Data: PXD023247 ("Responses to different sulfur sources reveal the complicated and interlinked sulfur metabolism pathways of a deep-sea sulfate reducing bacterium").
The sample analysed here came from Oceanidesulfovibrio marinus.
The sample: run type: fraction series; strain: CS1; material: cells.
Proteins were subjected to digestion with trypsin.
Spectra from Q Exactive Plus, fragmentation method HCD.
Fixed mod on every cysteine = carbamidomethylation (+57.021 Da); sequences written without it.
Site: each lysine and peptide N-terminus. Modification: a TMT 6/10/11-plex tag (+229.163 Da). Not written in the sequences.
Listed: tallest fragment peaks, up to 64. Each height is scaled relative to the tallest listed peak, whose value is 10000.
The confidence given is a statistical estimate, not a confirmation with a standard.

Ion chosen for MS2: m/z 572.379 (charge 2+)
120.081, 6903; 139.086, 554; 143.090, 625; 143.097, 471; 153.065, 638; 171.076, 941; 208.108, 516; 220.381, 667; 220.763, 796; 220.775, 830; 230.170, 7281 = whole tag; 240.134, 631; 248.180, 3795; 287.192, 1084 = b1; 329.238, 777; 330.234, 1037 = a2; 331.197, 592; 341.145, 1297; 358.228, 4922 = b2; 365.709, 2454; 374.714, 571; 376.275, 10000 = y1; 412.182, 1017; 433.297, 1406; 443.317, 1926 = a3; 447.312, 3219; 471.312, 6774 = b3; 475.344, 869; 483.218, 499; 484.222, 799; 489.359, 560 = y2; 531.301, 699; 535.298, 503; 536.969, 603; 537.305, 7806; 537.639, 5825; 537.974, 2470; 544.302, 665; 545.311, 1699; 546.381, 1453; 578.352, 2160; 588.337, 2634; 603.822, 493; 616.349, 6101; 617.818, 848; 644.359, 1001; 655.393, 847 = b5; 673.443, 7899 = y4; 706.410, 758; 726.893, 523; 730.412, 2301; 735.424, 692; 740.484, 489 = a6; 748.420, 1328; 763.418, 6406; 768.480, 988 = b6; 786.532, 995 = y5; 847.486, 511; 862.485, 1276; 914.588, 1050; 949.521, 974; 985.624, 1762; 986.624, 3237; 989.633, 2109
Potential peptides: {"GALPSIK": "very high"}
Molecular formula: C47[13C]8H96N10[15N]2O13 | Calculated monoisotopic mass: 1142.7429 Da | Matched intensity: 34% | Backbone bonds with an ion: 5 of 6 | Protein's organism: Oceanidesulfovibrio marinus | Neutral mass: 1142.743 Da